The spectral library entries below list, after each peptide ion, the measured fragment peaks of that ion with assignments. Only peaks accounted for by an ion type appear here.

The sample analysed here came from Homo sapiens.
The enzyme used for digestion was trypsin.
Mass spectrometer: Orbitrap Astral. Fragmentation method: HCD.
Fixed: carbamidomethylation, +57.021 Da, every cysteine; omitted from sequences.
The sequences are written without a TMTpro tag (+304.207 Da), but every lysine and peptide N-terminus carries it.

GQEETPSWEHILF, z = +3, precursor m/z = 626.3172
110.071 487 <imm. H>
120.081 310 <imm. F>
166.087 224 <y1>
305.215 267 <cleaved tag>
362.238 469 <b1>
490.297 453 <b2>
591.340 241 <a3>
619.340 1000 <b3>
637.270 395 <int(PSWEH)>
743.352 212 <b10²⁺>
748.376 500 <b4>
750.360 381 <int(PSWEHI)>
849.421 155 <b5>
856.432 426 <b12²⁺>
931.454 165 <y7>
1028.515 197 <y8>
Chance of being right: 0.99

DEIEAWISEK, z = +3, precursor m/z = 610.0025
159.091 1000 <imm. W>
201.121 40 <int(IS)>
258.122 41 <int(AW)>
281.677 64 <y2-H2O²⁺>
451.323 172 <y1>
549.284 200 <b2>
562.354 104 <y2-H2O>
580.362 153 <y2>
634.381 83 <a3>
662.364 268 <b3>
667.395 565 <y3>
762.466 57 <y4-H2O>
763.415 77 <a4>
780.473 326 <y4>
791.406 475 <b4>
834.450 46 <a5>
862.448 908 <b5>
1048.535 147 <b6>
Chance of being right: 0.99

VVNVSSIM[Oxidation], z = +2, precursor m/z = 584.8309
166.053 950 <y1>
279.136 171 <y2>
305.213 234 <cleaved tag>
376.286 54 <a1>
404.281 556 <b1>
503.349 214 <b2>
589.400 52 <a3>
617.395 1000 <b3>
716.463 123 <b4>
803.495 61 <b5>
872.515 259 <b6-H2O>
890.520 168 <b6>
985.597 57 <b7-H2O>
1003.610 85 <b7>
Chance of being right: 0.99

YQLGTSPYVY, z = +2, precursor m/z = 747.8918
136.075 342 <imm. Y>
182.080 139 <y1>
185.092 142 <int(SP)>
233.128 1000 <int(PY-CO)>
261.124 436 <int(PY)>
263.140 95 <y2-H2O>
281.149 132 <y2>
305.213 54 <cleaved tag>
360.193 107 <int(PYV)>
440.279 166 <a1>
468.276 280 <b1>
541.261 84 <y4>
596.335 889 <b2>
681.425 81 <a3>
709.426 311 <b3>
766.445 230 <b4>
839.489 69 <a5>
849.488 238 <b5-H2O>
867.490 193 <b5>
926.531 156 <a6>
936.510 460 <b6-H2O>
954.521 397 <b6>
Chance of being right: 0.99

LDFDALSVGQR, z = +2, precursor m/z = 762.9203
120.081 294 <imm. F>
175.119 355 <y1>
305.214 302 <cleaved tag>
343.172 215 <y3-NH3>
360.197 101 <y3>
390.303 249 <a1>
730.418 1000 <y7>
795.418 234 <b4>
979.547 133 <b6>
992.514 588 <y9>
1048.563 155 <b7-H2O>
Chance of being right: 0.99

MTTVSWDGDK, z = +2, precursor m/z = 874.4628
305.213 631 <cleaved tag>
436.253 471 <b1>
451.320 805 <y1>
509.311 115 <a2>
519.291 100 <b2-H2O>
537.301 527 <b2>
620.343 160 <b3-H2O>
623.370 557 <y3>
638.350 1000 <b3>
737.418 748 <b4>
738.408 231 <y4>
824.449 256 <b5>
865.462 199 <parent-H2O²⁺>
992.525 142 <b6-H2O>
1011.512 238 <y6>
1125.557 207 <b7>
1297.610 249 <b9>
1312.688 165 <y9>
Chance of being right: 0.99